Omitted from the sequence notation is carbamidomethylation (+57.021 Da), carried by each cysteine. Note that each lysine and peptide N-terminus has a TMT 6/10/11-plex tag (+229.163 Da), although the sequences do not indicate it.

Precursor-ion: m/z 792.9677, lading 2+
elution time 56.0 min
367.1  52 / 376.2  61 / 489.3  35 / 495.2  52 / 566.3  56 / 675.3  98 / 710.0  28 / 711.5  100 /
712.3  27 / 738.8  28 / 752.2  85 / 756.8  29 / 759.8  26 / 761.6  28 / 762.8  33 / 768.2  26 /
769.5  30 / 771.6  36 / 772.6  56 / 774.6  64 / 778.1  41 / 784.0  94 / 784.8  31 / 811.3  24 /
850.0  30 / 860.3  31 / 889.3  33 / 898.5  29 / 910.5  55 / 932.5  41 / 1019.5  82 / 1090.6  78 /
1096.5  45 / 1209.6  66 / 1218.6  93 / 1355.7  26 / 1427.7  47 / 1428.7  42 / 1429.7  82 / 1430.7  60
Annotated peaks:
376.2: y1 +K
489.3: y2 +L
675.3: y3 +W
774.6: y4 +V
932.5: y6 +GT
1019.5: y7 +S
1090.6: y8 +A
1218.6: y9 +Q
367.1: b1 +H
495.2: b2 +Q
566.3: b3 +A
811.3: b6 +SGT
910.5: b7 +V
1096.5: b8 +W
1209.6: b9 +L
784.0: prec-H2O++
Call: HQASGTVWLK
Confidence in the match: secure, 99%
Chemical formula: C67[13C]8H119N17[15N]2O18 | Bonds covered: 8 of 9 | Species: Homo sapiens | Residues whose order the peaks leave open: G5-T6

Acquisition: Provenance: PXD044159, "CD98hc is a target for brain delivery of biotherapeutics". In terms of species, the sample is from Homo sapiens. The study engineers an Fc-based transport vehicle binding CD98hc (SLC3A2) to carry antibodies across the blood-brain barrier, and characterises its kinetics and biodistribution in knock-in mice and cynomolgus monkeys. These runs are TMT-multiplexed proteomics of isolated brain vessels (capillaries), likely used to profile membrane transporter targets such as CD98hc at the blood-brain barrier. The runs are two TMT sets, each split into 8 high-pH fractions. The protein sample was treated with trypsin for digestion. Peptides were fragmented with CID and the spectra were recorded on Orbitrap Fusion. Fragment m/z values are accurate only to about 0.5.